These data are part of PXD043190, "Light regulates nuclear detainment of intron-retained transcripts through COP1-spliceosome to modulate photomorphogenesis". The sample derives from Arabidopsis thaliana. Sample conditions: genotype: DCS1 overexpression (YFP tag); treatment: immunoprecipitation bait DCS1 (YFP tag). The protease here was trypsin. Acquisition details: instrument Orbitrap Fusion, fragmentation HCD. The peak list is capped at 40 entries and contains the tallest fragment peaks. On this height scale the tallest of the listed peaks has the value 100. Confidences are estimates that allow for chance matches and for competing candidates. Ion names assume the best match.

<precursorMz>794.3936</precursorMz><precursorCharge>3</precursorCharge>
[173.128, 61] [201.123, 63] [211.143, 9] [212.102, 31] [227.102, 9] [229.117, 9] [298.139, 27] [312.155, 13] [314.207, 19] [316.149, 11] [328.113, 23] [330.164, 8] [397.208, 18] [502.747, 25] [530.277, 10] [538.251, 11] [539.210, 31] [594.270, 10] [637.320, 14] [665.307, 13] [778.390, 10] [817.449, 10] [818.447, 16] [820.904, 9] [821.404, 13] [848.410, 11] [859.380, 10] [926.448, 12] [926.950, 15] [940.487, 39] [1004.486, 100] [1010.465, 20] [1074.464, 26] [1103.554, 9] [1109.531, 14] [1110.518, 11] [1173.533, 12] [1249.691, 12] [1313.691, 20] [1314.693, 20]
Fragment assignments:
- 594.270: y4
- 665.307: y5 +A
- 778.390: y6 +I
- 1004.486: y8 +PE
- 502.747: y8^2
- 1103.554: y9 +V
- 1313.691: y11 +PL
- 820.904: y14^2 +PDD
- 926.448: y16^2 +PN
- 201.123: b2 +SL
- 314.207: b3 +L
- 530.277: b5 +TD
- 940.487: y8-64
- 1249.691: y11-64
- 821.404: b8-17
- 1109.531: b20-17^2
- 173.128: a2
- 211.143: PL internal
- 212.102: PN internal
- 227.102: PE internal
- 312.155: LTD-18 internal
- 328.113: PDD internal
- 330.164: LTD internal
- 538.251: PDDPL internal
- 539.210: PNPDD internal
- 637.320: PDDPLV internal
- 926.950: y16^2+i
- 1314.693: y11+i
Matches:
  SLLTDPNPDDPLVPEIAHM[Oxidation]YK | 0.95
Chemical formula: C106H165N25O35S
Explained intensity: 77%
Cleavages seen: 10 of 20
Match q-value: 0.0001
Neutral mass: 2380.159 Da
Peptide ends: one end was not made by the enzyme
Order not shown by the fragments: S1-L2, T4-D5, P6-N7, P8-D10, P11-L12, P14-E15, H18-K21